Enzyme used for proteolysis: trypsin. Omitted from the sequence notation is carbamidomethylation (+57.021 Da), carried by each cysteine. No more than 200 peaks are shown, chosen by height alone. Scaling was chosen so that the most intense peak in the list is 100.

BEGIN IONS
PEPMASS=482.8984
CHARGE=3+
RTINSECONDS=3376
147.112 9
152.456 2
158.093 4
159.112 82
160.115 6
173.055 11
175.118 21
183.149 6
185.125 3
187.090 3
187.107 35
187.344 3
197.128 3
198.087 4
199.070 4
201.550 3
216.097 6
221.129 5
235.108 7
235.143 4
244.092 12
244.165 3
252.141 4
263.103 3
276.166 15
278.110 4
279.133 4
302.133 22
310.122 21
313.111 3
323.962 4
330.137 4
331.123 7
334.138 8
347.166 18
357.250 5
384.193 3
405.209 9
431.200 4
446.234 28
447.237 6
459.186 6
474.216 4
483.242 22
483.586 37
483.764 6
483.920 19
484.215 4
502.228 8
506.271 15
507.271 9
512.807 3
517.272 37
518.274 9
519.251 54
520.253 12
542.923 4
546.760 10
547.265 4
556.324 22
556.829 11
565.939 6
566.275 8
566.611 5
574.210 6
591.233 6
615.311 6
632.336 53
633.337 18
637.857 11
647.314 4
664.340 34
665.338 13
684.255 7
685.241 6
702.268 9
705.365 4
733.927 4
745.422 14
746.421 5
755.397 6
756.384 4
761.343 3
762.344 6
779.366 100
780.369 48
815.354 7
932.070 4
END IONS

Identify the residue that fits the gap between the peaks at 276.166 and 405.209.
A difference of 129.043 is observed; it matches glutamate (E), residue mass 129.043.

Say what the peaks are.
y1-NH3 = 158.09; b2 = 173.06; y1 = 175.12; a3 = 216.10; b3 = 244.09; y2 = 276.17; b4-H2O = 313.11; b4 = 331.12; y3 = 405.21; b5 = 459.19; y4-NH3 = 502.23; y4 = 519.25; y4 M+1 = 520.25; b6 = 574.21; y5-NH3 = 615.31; y5 = 632.34; y5 M+1 = 633.34; b7-H2O = 684.26; b7-NH3 = 685.24; b7 = 702.27; y6 = 745.42; y6 M+1 = 746.42; b8 = 815.35

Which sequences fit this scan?
DGASQDQILNETR
ID confidence: 0.99
Other possibilities: nothing close

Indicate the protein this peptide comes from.
Protein TPLATE (TPLATE, F4J8D3), residues 551 to 563 (other genes whose proteins hold it: 1).

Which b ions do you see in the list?
b2, b3, b4, b5, b6, b7 and b8.

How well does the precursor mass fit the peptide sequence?
Calc. m/z 482.8988, error -0.9 ppm.

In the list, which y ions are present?
y1, y2, y3, y4, y5 and y6.